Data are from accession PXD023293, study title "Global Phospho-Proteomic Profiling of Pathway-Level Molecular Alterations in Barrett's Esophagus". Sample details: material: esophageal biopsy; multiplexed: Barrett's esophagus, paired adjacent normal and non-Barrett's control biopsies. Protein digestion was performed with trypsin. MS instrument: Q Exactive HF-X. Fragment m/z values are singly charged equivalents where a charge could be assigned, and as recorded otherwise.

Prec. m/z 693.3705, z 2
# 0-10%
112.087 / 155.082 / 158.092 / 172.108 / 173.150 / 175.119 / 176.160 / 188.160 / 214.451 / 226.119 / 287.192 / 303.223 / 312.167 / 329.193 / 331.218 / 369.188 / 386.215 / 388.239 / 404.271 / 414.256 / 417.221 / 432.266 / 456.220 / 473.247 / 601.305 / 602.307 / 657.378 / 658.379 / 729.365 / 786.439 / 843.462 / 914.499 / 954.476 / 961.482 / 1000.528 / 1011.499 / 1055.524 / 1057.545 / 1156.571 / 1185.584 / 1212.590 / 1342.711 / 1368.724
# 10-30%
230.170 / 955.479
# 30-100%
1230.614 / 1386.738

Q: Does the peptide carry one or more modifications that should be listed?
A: Yes, as follows: a TMT 6/10/11-plex tag on the N-terminus.

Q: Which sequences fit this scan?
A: [+229.1629]-TTPQQGASGPGR (99%)

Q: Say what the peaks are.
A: y1 (175.119), y3 (329.193), y4 (386.215), y5 (473.247), y7 (601.305), y8 (729.365), y10 (954.476), y11 (1055.524), b1 (331.218), b2 (432.266), b4 (657.378), b8 (1000.528), b9 (1057.545), y1-NH3 (158.092), y3-NH3 (312.167), y4-NH3 (369.188), y5-NH3 (456.220), b2-H2O (414.256), a1 (303.223), a2 (404.271), imm(R-NH3) (112.087), intact tag (230.170)

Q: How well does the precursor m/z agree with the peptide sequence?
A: Error +0.2 ppm vs. calculated m/z 693.3704.